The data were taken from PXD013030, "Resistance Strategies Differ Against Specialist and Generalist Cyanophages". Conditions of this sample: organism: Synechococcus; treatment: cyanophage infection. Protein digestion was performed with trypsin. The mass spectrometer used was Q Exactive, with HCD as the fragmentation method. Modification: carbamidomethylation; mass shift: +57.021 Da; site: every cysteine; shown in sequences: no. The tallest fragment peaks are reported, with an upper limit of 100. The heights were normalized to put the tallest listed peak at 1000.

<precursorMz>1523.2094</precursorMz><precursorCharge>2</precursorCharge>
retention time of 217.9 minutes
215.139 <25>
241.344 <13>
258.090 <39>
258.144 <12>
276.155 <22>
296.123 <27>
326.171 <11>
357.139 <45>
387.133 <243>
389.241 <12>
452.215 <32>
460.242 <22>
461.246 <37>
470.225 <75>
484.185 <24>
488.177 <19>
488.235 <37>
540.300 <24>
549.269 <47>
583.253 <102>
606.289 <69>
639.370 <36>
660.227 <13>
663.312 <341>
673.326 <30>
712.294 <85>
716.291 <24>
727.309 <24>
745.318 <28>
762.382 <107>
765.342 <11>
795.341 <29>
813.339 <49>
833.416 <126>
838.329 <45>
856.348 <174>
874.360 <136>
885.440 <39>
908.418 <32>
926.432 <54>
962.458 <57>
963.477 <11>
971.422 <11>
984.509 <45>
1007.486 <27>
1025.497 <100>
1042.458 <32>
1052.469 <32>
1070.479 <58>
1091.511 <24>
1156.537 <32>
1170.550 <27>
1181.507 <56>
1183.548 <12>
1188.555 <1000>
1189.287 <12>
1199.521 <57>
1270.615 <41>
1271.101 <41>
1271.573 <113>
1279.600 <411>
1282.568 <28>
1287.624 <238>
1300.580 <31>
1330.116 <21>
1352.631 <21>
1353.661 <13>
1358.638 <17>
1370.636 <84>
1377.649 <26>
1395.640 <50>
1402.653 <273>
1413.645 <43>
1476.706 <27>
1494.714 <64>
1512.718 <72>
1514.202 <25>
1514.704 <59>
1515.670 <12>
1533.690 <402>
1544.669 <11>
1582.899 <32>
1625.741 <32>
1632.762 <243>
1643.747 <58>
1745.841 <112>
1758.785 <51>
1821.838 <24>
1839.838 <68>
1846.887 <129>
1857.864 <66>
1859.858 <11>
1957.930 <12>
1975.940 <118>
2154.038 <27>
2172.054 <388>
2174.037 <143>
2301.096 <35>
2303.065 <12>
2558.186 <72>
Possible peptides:
  TIDGTPCEPVETLVMDVPEEAVGGCIEK [almost certain]
Theoretical neutral mass: 3044.4028 Da; Matched intensity: 82%; Cleavages seen: 24 of 27; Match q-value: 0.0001
Annotation: b2+ = 215.139 | int. PC = 258.090 | y2-H2O+ = 258.144 | y2+ = 276.155 | int. EPV = 326.171 | int. PCE = 387.133 | y3+ = 389.241 | a5+ = 460.242 | b5-H2O+ = 470.225 | int. PCEP = 484.185 | int. TPCE = 488.177 | b5+ = 488.235 | int. PVETL = 540.300 | y4+ = 549.269 | int. PCEPV = 583.253 | y5+ = 606.289 | int. PVETLV = 639.370 | y6+ = 663.312 | int. PCEPVE = 712.294 | b7-H2O+ = 727.309 | b7+ = 745.318 | y7+ = 762.382 | y8+ = 833.416 | b8-H2O+ = 856.348 | b8+ = 874.360 | y9+ = 962.458 | b9+ = 971.422 | b10-H2O+ = 1052.469 | b10+ = 1070.479 | y10+ = 1091.511 | y11-H2O+ = 1170.550 | b11-H2O+ = 1181.507 | y11+ = 1188.555 | b11+ = 1199.521 | y23++ = 1279.600 | b12-H2O+ = 1282.568 | y12+ = 1287.624 | b12+ = 1300.580 | y24++ = 1330.116 | y25++ = 1358.638 | b13-H2O+ = 1395.640 | y13+ = 1402.653 | b13+ = 1413.645 | b14-H2O+ = 1494.714 | b14+ = 1512.718 | prec-H2O++ = 1514.202 | prec-NH3++ = 1514.704 | y14-H2O+ = 1515.670 | y14+ = 1533.690 | b15-H2O+ = 1625.741 | y15+ = 1632.762 | b15+ = 1643.747 | y16+ = 1745.841 | b16+ = 1758.785 | b17-H2O+ = 1839.838 | y17+ = 1846.887 | b17+ = 1857.864 | y18-H2O+ = 1957.930 | y18+ = 1975.940 | y20-H2O+ = 2154.038 | y20+ = 2172.054 | y21+ = 2301.096 | y23+ = 2558.186